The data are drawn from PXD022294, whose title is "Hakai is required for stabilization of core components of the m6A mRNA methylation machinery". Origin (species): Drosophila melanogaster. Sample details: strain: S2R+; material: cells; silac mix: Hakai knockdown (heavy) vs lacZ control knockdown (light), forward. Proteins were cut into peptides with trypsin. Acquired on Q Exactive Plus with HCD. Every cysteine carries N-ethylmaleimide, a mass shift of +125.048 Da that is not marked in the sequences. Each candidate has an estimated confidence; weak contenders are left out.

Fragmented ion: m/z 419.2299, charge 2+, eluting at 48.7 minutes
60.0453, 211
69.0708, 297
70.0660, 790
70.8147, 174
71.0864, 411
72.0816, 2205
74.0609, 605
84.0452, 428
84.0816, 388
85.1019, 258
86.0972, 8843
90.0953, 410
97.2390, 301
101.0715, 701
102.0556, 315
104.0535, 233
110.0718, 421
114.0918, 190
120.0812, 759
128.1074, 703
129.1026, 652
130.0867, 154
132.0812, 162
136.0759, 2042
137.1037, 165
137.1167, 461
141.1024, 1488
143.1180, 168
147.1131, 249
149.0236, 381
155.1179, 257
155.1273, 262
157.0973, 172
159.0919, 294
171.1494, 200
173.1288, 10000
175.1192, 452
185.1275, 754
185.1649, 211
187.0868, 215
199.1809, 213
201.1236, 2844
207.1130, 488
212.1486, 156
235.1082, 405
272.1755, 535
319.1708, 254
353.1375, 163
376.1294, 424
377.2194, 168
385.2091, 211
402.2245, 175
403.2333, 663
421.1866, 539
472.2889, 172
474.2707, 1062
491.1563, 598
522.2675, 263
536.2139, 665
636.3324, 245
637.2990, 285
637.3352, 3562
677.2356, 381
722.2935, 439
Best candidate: TVYAFAR[+10.0083] (probable, 90%)
PTMs: a heavy SILAC label on R7
Formula: C33[13C]6H58N6[15N]4O10
Cleavages seen: 4 of 6
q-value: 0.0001
Order not fixed by the main ion series: T1-V2, F5-A6
Assignments:
72.0816 → imm V
74.0609 → a1
120.0812 → imm F
136.0759 → imm Y
173.1288 → a2
185.1275 → y1
201.1236 → b2
207.1130 → YA-CO internal
235.1082 → YA internal
319.1708 → y5²⁺
403.2333 → y3
474.2707 → y4
637.3352 → y5